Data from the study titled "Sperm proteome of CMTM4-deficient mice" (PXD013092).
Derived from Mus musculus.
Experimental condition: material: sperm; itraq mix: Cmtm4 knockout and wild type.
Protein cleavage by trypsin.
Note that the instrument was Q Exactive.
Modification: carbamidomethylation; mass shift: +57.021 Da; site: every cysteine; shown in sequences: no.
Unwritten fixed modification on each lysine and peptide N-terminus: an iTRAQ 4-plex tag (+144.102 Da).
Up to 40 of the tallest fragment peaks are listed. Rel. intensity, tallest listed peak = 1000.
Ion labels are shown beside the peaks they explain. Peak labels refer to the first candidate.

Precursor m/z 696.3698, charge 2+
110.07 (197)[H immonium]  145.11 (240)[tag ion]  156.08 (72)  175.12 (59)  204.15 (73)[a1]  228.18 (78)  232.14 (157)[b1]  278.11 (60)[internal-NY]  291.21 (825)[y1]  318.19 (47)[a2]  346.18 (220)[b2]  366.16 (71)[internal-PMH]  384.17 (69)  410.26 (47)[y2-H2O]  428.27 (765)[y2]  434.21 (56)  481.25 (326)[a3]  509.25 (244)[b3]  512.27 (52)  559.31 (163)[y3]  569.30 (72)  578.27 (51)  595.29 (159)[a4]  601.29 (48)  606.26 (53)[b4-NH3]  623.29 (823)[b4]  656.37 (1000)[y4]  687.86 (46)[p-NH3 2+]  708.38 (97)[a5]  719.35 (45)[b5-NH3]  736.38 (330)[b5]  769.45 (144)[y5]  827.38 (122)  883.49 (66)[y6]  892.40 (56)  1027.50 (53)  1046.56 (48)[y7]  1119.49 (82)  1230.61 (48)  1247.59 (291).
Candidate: SNYNLPMHK, 0.99
Molecular formula: C56[13C]6H98N16[15N]2O16S
Precursor mass error: -1.5 ppm
Explained intensity: 84%
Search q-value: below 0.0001
Protein: Large ribosomal subunit protein uL4 (Rpl4, Q9D8E6)
Residues: 275-283
Protein's organism: Mus musculus
Observed mass: 1390.725 Da